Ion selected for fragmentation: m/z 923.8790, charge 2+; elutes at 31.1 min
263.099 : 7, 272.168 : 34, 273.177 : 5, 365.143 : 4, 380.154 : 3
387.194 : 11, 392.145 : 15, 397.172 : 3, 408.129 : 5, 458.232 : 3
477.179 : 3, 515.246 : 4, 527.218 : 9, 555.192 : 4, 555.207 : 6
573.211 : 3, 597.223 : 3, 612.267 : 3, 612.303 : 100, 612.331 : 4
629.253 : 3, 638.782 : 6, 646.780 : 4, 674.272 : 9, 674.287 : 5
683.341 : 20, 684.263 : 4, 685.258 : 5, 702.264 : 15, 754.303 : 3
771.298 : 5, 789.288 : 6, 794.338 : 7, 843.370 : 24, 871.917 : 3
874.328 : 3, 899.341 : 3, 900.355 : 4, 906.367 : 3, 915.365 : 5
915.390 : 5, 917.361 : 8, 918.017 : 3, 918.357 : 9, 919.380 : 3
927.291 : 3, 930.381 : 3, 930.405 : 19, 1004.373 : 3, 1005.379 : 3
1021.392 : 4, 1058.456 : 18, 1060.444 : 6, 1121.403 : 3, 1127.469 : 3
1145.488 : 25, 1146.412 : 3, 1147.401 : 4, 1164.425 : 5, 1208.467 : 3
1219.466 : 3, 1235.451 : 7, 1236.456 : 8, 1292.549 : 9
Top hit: FDEYFSQSC(+57.02)APGADPR (0.99)
Modifications: carbamidomethylation on C9 | Formula: C80H111N21O28S | Precursor error: -10.5 ppm | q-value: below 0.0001 | Precursor neutral mass: 1845.743 Da | Residues the ladder does not order: F1-D2, P15-R16
Explained peaks:
ion	m/z
b2+	263.099
y2+	272.168
y3+	387.194
b3+	392.145
y4+	458.232
y5+	515.246
b4+	555.207
y6+	612.303
y12++	646.780
a5+	674.272
y7+	683.341
b5-H2O+	684.263
b5+	702.264
b6-H2O+	771.298
y8+	843.370
b7-H2O+	899.341
prec-NH3++	915.365
b7+	917.361
b7+ M+1	918.357
y9+	930.405
y10+	1058.456
y11-H2O+	1127.469
y11+	1145.488
b9-H2O+	1146.412
b9-NH3+	1147.401
b9+	1164.425
b10+	1235.451
b10+ M+1	1236.456
y12+	1292.549

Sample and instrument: Conditions of this sample: organism: Macaca fascicularis; material: sperm. Proteolysis was carried out with trypsin. The mass spectrometer was timsTOF Pro.